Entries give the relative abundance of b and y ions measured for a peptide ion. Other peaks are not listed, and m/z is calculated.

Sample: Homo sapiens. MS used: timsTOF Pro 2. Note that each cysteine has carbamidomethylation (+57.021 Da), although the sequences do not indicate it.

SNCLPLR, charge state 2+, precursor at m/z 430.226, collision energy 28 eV
mz = 288.203 i = 46.1 id = y2
mz = 385.256 i = 32.1 id = y3
mz = 498.340 i = 100.0 id = y4
mz = 658.370 i = 28.2 id = y5
mz = 772.413 i = 15.4 id = y6

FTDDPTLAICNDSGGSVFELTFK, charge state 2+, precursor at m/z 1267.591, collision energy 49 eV
mz = 479.177 i = 84.6 id = b4
mz = 677.278 i = 100.0 id = b6
mz = 790.362 i = 48.1 id = b7
mz = 861.399 i = 9.6 id = b8
mz = 1134.514 i = 46.1 id = b10
mz = 1171.599 i = 9.6 id = y11
mz = 1560.700 i = 23.1 id = y14
mz = 1673.784 i = 49.0 id = y15

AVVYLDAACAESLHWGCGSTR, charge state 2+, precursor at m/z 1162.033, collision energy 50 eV
mz = 420.220 i = 63.1 id = y4
mz = 433.245 i = 64.6 id = b4
mz = 546.329 i = 69.2 id = b5
mz = 637.272 i = 86.1 id = y6
mz = 732.393 i = 70.8 id = b7
mz = 960.410 i = 73.8 id = y8
mz = 1160.527 i = 93.8 id = y10
mz = 1163.540 i = 70.8 id = b11
mz = 1289.569 i = 100.0 id = y11
mz = 1360.606 i = 36.9 id = y12
mz = 1500.715 i = 15.4 id = b14
mz = 1520.637 i = 33.8 id = y13
mz = 1662.711 i = 30.8 id = y15

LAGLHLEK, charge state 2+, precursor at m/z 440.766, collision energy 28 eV
mz = 276.155 i = 50.8 id = y2
mz = 389.239 i = 96.6 id = y3
mz = 492.293 i = 42.4 id = b5
mz = 526.298 i = 100.0 id = y4
mz = 639.382 i = 45.8 id = y5
mz = 696.404 i = 89.8 id = y6
mz = 767.441 i = 57.6 id = y7

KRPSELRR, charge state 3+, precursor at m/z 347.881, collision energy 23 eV
mz = 285.203 i = 30.0 id = b2
mz = 331.220 i = 43.3 id = y2
mz = 379.219 i = 100.0 id = y6++
mz = 434.262 i = 11.1 id = b7++
mz = 444.304 i = 27.8 id = y3
mz = 469.288 i = 44.4 id = b4
mz = 598.331 i = 13.3 id = b5
mz = 660.379 i = 12.2 id = y5
mz = 757.432 i = 58.9 id = y6

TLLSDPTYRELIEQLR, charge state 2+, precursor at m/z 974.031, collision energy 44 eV
mz = 416.262 i = 100.0 id = y3
mz = 658.388 i = 96.0 id = y5
mz = 900.515 i = 40.0 id = y7
mz = 1531.800 i = 40.0 id = b13
mz = 1532.807 i = 44.0 id = y12

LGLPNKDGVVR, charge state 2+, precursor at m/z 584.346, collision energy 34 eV
mz = 430.277 i = 100.0 id = y4
mz = 545.304 i = 13.8 id = y5
mz = 673.399 i = 31.0 id = y6
mz = 738.414 i = 26.4 id = b7
mz = 787.442 i = 64.4 id = y7
mz = 884.495 i = 64.4 id = y8

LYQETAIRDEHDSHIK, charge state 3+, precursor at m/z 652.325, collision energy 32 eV
mz = 277.155 i = 30.9 id = b2
mz = 368.690 i = 11.3 id = y6++
mz = 397.256 i = 18.6 id = y3
mz = 433.212 i = 5.2 id = y7++
mz = 484.288 i = 41.7 id = y4
mz = 534.256 i = 23.2 id = b4
mz = 568.776 i = 27.8 id = y9++
mz = 599.315 i = 30.4 id = y5
mz = 625.318 i = 22.7 id = y10++
mz = 635.304 i = 23.2 id = b5
mz = 660.836 i = 24.2 id = y11++
mz = 706.341 i = 5.2 id = b6
mz = 711.360 i = 32.5 id = y12++
mz = 736.374 i = 5.2 id = y6
mz = 775.882 i = 100.0 id = y13++
mz = 819.425 i = 14.4 id = b7
mz = 839.911 i = 84.0 id = y14++
mz = 848.390 i = 23.7 id = b14++
mz = 904.932 i = 22.2 id = b15++
mz = 921.442 i = 66.5 id = y15++
mz = 980.443 i = 23.2 id = y8
mz = 1090.553 i = 24.7 id = b9

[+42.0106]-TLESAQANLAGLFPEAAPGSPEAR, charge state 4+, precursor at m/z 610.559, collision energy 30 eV
mz = 559.283 i = 36.1 id = y5
mz = 735.373 i = 100.0 id = y15++
mz = 984.474 i = 37.5 id = y10

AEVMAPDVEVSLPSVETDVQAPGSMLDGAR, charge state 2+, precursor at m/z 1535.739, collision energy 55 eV
mz = 502.233 i = 22.7 id = b5
mz = 942.424 i = 27.3 id = b9
mz = 1128.524 i = 100.0 id = b11
mz = 1241.608 i = 97.7 id = b12
mz = 1653.804 i = 75.0 id = b16